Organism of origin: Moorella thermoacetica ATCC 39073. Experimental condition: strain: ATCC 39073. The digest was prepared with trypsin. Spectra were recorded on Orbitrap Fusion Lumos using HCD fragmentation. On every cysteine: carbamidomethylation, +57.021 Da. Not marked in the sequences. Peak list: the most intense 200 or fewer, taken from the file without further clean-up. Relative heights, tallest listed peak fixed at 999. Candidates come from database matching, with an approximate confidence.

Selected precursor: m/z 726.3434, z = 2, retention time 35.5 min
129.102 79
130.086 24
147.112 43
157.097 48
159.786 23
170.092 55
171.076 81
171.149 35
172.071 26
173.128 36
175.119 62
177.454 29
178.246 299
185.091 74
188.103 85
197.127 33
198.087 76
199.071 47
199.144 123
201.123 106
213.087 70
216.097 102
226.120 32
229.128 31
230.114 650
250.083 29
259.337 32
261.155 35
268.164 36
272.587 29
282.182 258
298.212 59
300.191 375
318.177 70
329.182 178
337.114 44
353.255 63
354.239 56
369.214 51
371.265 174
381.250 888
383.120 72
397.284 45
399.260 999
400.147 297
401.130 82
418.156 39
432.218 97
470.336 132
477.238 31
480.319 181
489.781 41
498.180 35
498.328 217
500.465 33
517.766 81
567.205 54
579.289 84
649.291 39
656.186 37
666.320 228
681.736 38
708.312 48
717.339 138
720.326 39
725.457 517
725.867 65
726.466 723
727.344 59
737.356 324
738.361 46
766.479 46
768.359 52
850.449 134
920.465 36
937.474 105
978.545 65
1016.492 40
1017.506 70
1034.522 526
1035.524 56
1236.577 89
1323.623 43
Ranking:
1) QSSDPSIASFNGNK | 0.99
Modified residues: none | Calculated monoisotopic mass: 1450.6688 Da | Termini: one end was not made by the enzyme
What each peak is: 1034.522 -> y10, 737.356 -> y7, 400.147 -> b4-H2O, 666.320 -> y6, 717.339 -> p-H2O++, 850.449 -> y8, 937.474 -> y9, 216.097 -> b2, 432.218 -> y4, 1236.577 -> y12, 188.103 -> a2, 579.289 -> y5, 401.130 -> b4-NH3, 517.766 -> y10++, 129.102 -> y1-H2O, 198.087 -> b2-H2O, 318.177 -> y3, 1017.506 -> y10-NH3, 1035.524 -> y10 iso1, 768.359 -> b8-H2O, 369.214 -> int PSIA, 199.071 -> b2-NH3, 738.361 -> y7 iso1, 1323.623 -> y13, 147.112 -> y1, 720.326 -> y7-NH3, 649.291 -> y6-NH3, 418.156 -> b4, 498.180 -> b5-NH3, 261.155 -> y2, 130.086 -> y1-NH3